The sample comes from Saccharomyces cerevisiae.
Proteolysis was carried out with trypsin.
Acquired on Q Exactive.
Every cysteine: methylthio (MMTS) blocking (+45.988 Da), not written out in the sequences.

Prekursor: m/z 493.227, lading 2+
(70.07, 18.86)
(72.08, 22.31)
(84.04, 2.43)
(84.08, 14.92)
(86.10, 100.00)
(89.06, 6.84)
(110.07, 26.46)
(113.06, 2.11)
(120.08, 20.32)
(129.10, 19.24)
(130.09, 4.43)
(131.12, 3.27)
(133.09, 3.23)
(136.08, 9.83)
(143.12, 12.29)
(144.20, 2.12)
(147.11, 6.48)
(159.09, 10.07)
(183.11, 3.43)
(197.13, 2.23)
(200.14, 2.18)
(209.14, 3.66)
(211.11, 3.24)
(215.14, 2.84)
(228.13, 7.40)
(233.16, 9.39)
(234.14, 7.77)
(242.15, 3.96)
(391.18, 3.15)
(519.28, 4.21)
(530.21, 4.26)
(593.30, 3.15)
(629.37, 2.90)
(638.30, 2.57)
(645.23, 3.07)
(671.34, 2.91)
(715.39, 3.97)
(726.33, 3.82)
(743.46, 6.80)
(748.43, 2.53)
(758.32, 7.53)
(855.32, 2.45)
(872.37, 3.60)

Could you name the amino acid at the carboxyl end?
Lysine, symbol K.

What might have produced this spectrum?
LNLDCFSK (confident)

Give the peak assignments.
{"86.10": "Imm-L/I", "120.08": "Imm-F", "129.10": "y1-H2O", "84.08": "Imm-K-NH3", "234.14": "y2", "758.32": "y6", "228.13": "b2", "147.11": "y1", "130.09": "y1-NH3", "530.21": "y4", "872.37": "y7", "211.11": "b2-NH3", "645.23": "y5", "200.14": "a2"}

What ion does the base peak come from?
m/z 86.10 is identified as Imm-L/I, representing the immonium ion of leucine or isoleucine.

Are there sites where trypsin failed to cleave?
No missed sites.

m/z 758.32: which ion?
m/z 758.32 = y6; the last 6 residues (LDCFSK), charge 1+.

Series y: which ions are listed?
y1, y2, y4, y5, y6 and y7.